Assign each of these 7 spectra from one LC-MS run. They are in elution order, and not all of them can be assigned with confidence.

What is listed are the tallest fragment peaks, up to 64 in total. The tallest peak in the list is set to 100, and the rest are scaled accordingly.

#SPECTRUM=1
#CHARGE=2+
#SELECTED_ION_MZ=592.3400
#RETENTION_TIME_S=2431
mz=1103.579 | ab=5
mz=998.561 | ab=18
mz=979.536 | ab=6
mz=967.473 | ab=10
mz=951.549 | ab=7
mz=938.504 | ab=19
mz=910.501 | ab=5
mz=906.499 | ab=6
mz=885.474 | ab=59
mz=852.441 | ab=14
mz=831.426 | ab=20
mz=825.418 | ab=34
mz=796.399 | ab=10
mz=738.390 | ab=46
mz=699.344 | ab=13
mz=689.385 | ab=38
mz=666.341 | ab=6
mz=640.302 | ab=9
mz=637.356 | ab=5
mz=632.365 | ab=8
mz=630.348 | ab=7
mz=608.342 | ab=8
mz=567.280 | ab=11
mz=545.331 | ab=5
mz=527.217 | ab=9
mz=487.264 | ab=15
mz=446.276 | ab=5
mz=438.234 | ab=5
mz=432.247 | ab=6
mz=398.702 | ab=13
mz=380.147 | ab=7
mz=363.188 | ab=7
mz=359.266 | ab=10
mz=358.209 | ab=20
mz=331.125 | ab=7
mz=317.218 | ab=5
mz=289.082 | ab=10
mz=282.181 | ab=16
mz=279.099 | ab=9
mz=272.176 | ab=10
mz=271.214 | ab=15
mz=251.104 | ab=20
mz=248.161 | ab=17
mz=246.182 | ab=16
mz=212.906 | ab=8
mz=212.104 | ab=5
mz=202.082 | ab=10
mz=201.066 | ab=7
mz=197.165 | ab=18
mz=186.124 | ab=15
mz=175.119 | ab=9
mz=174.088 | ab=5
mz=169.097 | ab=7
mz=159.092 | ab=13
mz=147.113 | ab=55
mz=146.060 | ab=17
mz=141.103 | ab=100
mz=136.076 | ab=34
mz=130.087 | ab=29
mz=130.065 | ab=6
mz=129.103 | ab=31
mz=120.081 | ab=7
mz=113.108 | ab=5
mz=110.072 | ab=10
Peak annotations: y1 = 147.113, y2 = 246.182, y3 = 359.266, y5 = 637.356, y7 = 885.474, y8 = 998.561, b3 = 446.276, b6 = 825.418, b7 = 938.504, y1-H2O = 129.103, y1-NH3 = 130.087, b2-NH3 = 282.181, a2 = 271.214, a7 = 910.501, int TYD = 380.147, int FTYD = 527.217, F immonium = 120.081, Y immonium = 136.076
Peptide call: K[Carbamidomethyl]IFTYDLVK, 60%; or [Carbamidomethyl]-KIFTYDLVK, 30%
Too few site-determining ions to place the modification firmly.
Protein: Sucrase-isomaltase, intestinal (si, A0AC58HWA7)
Protein's organism: Danio rerio

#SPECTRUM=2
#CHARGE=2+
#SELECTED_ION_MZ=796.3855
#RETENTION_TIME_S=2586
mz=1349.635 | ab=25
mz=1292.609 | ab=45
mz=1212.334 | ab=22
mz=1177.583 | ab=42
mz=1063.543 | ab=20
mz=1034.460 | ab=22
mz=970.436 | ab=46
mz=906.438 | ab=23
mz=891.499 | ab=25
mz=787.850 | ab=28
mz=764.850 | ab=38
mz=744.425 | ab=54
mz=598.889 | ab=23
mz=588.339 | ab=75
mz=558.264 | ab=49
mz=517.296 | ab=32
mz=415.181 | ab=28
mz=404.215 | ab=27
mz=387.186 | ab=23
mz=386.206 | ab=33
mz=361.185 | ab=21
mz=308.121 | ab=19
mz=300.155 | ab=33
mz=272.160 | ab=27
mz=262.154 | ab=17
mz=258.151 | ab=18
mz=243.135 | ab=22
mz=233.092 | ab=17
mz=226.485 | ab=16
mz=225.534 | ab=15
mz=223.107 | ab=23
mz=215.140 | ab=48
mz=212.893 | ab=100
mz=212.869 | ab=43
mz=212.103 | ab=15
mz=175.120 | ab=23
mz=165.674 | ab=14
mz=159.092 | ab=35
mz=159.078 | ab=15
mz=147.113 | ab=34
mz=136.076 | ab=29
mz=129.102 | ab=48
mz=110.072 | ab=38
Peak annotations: y1 = 147.113, y3 = 404.215, y4 = 517.296, y5 = 588.339, y7 = 744.425, y8 = 891.499, y9 = 1063.543, y10 = 1177.583, y12 = 1349.635, b2 = 243.135, b4 = 415.181, y1-H2O = 129.102, y3-H2O = 386.206, y3-NH3 = 387.186, a2 = 215.140
Peptide call: IEDGND[Carbamidomethyl]FGVAIQEK, 25%; or IE[Carbamidomethyl]DGNDFGVAIQEK, 20%; or IED[Carbamidomethyl]GNDFGVAIQEK, 15%; or [Carbamidomethyl]-IEDGNDFGVAIQEK, 15%
Too few site-determining ions to place the modification firmly.

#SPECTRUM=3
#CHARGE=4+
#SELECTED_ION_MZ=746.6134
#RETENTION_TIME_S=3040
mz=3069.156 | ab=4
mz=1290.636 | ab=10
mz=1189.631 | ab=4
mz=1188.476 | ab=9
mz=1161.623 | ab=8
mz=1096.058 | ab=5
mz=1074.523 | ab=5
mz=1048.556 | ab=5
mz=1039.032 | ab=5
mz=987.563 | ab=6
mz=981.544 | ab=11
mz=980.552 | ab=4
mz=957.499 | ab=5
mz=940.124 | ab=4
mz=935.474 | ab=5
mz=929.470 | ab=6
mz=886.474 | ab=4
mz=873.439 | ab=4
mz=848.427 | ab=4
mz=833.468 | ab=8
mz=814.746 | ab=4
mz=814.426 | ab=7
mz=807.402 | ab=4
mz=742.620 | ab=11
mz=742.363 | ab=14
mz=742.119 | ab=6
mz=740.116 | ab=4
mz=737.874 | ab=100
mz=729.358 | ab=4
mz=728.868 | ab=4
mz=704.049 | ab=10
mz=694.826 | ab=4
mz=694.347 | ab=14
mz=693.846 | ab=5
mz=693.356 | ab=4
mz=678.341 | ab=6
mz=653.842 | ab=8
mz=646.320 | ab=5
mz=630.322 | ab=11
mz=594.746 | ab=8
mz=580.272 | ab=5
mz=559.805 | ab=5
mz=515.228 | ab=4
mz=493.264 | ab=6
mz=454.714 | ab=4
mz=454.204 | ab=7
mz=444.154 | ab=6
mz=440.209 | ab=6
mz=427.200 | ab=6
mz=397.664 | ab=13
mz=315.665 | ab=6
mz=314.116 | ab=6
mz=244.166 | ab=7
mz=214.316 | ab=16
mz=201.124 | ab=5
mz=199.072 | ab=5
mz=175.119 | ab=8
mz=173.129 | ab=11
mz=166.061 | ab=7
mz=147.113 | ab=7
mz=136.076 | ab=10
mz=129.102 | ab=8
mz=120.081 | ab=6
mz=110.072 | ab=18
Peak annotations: y1 = 147.113, y5 = 493.264, y6 = 630.322, y6²⁺ = 315.665, y9 = 929.470, y12 = 1290.636, y18²⁺ = 957.499, y19²⁺ = 1039.032, y25³⁺ = 940.124, b1 = 166.061, b3 = 444.154, b6²⁺ = 397.664, b7²⁺ = 454.204, y1-H2O = 129.102, y10-H2O = 1074.523, prec-H2O⁴⁺ = 742.119, prec-NH3⁴⁺ = 742.363, int YDVH = 515.228, H immonium = 110.072, Y immonium = 136.076, prec-NH3⁴⁺ 13C = 742.620
Peptide call: [Formyl]-HYDVHNLYGLSHTKPTYDALHSTTGK, 40%

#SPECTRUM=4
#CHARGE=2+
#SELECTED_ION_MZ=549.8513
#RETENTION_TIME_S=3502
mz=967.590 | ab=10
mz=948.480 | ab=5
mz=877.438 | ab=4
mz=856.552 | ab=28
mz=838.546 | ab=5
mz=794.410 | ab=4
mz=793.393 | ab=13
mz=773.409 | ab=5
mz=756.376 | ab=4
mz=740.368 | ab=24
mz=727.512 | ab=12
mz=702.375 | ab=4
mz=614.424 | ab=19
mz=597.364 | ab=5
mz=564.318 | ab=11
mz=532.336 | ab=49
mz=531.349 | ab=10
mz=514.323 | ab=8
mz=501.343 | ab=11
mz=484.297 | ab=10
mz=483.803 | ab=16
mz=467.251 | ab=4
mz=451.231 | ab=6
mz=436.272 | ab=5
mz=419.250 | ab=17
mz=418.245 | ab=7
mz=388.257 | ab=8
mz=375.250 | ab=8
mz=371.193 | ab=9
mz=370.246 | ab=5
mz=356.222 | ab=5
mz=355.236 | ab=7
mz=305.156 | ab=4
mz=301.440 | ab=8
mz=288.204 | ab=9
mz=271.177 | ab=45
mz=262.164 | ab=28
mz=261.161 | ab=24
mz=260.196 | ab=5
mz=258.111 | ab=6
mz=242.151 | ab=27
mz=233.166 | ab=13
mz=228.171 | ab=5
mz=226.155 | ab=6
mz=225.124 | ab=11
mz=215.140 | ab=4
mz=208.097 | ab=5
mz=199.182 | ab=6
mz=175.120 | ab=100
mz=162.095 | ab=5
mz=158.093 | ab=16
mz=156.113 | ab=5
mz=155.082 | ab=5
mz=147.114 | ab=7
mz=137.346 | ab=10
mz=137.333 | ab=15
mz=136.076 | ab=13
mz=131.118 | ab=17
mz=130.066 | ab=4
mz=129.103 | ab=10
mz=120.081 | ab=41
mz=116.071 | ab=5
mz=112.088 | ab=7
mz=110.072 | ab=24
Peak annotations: y1 = 147.114, y2 = 260.196, y3 = 388.257, y4 = 501.343, y5 = 614.424, y6 = 727.512, y7 = 856.552, b2 = 242.151, b3 = 371.193, b5 = 597.364, y1-H2O = 129.103, y3-H2O = 370.246, y7-H2O = 838.546, y8-NH3 = 967.590, y8-H2O²⁺ = 483.803, y8-NH3²⁺ = 484.297, b2-NH3 = 225.124, b4-NH3 = 467.251, int LIQ = 355.236, int EIL = 356.222
Peptide call: IQEILIQLK with an M+1 precursor, 99%
Monoisotopic mass: 1096.6856 Da
Bonds covered: 7 of 8
Protein: Uncharacterized protein si:dkey-7i4.24 isoform X1 (si:dkey-7i4.24, A0AC58HEM5)
Protein's organism: Danio rerio

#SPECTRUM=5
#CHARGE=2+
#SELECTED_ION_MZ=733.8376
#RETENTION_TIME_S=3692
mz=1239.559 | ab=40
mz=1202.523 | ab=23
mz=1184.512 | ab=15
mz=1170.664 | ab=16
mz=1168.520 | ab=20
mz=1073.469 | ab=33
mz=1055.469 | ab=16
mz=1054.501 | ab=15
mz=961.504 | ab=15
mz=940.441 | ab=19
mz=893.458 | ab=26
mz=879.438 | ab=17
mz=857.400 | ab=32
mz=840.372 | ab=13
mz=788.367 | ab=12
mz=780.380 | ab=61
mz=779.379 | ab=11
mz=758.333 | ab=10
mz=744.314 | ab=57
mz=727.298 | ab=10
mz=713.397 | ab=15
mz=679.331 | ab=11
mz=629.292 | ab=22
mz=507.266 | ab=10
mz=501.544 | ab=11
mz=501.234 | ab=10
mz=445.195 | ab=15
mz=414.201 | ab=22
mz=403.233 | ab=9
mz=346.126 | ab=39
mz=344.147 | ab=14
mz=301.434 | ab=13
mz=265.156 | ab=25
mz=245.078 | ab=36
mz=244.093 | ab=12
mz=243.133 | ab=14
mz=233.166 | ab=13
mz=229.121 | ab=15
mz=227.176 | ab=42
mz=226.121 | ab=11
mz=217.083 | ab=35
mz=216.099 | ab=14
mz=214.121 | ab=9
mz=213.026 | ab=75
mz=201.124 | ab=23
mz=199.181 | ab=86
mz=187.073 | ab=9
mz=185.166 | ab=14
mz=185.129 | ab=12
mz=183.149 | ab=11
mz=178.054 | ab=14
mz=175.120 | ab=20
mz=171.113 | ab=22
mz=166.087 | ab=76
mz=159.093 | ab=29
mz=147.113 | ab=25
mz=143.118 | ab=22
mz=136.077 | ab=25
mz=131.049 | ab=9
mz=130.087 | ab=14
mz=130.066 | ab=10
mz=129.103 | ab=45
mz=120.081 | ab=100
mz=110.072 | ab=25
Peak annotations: y1 = 166.087, y2 = 265.156, b2 = 171.113, b4 = 414.201, b5 = 501.234, b6 = 629.292, b7 = 744.314, b8 = 857.400, b10 = 1073.469, b11 = 1202.523, b7-NH3 = 727.298, b8-NH3 = 840.372, b9-H2O = 940.441, b10-H2O = 1055.469, b11-H2O = 1184.512, a2 = 143.118, int DEV = 344.147, int TDE = 346.126, int DITD = 445.195, F immonium = 120.081
Peptide call: VADQSQDITDEVF, 99%
Monoisotopic mass: 1465.6573 Da
Bonds covered: 9 of 12
Protein: Transmembrane 4 L six family member 4 (tm4sf4, Q6DBQ4)
Protein's organism: Danio rerio

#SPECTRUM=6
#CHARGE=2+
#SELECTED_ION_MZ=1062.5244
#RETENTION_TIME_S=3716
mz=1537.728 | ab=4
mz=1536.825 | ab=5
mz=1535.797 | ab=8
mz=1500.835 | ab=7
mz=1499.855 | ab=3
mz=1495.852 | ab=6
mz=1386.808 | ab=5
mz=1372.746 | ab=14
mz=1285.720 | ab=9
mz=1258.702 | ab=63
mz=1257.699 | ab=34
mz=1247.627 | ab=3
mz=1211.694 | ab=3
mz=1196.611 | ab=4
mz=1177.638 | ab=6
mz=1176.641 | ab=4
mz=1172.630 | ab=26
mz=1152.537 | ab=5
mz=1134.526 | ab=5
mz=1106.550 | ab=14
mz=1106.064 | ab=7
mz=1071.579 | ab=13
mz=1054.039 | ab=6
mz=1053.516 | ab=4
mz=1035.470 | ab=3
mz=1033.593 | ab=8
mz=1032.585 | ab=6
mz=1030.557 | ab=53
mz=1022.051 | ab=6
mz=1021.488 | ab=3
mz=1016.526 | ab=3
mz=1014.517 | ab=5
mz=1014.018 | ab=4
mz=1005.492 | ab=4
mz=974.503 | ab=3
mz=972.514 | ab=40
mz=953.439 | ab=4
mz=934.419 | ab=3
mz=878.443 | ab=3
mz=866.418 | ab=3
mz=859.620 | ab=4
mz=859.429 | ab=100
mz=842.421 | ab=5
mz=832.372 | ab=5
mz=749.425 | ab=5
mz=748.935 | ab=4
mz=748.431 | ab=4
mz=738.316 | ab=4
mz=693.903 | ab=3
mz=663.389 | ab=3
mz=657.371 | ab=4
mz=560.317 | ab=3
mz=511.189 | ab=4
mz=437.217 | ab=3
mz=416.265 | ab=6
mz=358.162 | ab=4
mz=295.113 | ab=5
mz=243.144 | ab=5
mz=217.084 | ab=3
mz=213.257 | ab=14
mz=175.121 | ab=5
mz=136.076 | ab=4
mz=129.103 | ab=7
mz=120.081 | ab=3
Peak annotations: y1 = 175.121, y3 = 416.265, y10 = 1071.579, y11 = 1172.630, y12 = 1285.720, y13 = 1372.746, y14 = 1535.797, b3 = 358.162, b9-H2O = 934.419, b10-H2O = 1035.470, prec-H2O²⁺ = 1053.516, Y immonium = 136.076
Peptide call: LEDSGSYSLTLLT[Dehydrated]SSGDQLR, 15%; or LEDSGSYSLTLLTSSGD[Dehydrated]QLR, 10%; or LEDSGSYSLTLLTSS[Dehydrated]GDQLR, 5%; or LEDSGSYSLTLLTS[Dehydrated]SGDQLR, 5%
Too few site-determining ions to place the modification firmly.

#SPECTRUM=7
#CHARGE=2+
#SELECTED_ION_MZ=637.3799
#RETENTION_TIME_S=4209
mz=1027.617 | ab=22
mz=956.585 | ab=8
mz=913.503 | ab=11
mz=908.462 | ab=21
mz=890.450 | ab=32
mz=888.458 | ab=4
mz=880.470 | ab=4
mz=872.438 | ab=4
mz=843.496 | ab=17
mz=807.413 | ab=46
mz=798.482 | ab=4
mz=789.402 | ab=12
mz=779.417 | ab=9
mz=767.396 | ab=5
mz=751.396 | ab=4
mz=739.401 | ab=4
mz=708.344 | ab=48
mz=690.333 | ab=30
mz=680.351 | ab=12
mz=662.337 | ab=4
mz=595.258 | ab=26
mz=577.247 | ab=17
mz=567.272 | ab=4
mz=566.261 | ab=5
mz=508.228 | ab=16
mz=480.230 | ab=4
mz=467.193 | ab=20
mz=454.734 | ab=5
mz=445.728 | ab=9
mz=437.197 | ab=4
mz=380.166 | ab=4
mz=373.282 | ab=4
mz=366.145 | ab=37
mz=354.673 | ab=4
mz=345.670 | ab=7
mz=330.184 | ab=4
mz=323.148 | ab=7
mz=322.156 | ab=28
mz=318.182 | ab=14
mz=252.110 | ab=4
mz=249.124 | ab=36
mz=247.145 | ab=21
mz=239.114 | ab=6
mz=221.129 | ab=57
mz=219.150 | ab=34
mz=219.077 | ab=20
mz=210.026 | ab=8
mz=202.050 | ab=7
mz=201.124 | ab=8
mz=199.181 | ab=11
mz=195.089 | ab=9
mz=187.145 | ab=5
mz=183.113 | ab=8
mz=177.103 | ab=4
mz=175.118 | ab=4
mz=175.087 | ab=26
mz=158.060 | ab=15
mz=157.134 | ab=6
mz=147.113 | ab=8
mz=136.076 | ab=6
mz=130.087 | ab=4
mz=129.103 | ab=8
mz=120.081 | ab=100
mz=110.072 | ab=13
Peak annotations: y1 = 147.113, y3 = 373.282, y8 = 843.496, y9 = 956.585, y10 = 1027.617, b2 = 247.145, b3 = 318.182, y1-H2O = 129.103, y1-NH3 = 130.087, a2 = 219.150, F immonium = 120.081
Peptide call: FVALGNDIALIK, 75%

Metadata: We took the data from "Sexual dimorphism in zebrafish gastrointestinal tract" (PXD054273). Derived from Danio rerio. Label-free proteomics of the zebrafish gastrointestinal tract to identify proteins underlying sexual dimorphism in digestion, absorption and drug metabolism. Experimental condition: material: gastrointestinal tract. Digestion enzyme: trypsin. MS/MS on Q Exactive HF, fragmentation by HCD.